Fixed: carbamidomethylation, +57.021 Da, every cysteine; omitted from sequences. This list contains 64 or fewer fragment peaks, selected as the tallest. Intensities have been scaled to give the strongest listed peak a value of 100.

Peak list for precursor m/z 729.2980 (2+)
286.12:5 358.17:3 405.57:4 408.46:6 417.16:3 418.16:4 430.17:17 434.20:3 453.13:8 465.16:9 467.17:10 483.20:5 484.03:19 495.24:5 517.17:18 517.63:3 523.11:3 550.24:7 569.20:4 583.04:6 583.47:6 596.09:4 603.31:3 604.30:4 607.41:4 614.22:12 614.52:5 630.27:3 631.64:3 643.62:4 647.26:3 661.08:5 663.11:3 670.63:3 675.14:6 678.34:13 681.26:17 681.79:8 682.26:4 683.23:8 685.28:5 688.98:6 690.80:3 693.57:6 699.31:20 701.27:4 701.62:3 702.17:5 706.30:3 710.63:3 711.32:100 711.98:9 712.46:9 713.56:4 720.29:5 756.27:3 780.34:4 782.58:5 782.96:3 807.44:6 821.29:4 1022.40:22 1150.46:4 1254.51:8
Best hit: YSGGASQEQCADGK
Chance of being right: 90%
Calculated monoisotopic mass: 1456.5889 Da
Taxon: Prymnesium parvum
Precursor neutral mass: 1456.581 Da
Order not shown by the fragments: Y1-S2, G4-A5, S6-Q7, C10-D12, G13-K14
Explained peaks: 550.24 = y5; 678.34 = y6; 807.44 = y7; 1022.40 = y9; 1150.46 = y11; 604.30 = y12^2+; 780.34 = b8; 1254.51 = b12; 418.16 = b5-H2O; 495.24 = a6; 720.29 = p-H2O^2+

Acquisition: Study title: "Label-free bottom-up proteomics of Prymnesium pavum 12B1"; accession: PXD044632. In terms of species, the sample is from Prymnesium parvum. Peptides were generated by digestion with trypsin. Instrument and fragmentation method: Orbitrap Fusion, CID. Fragment masses are of low resolution, good to about 0.5 m/z.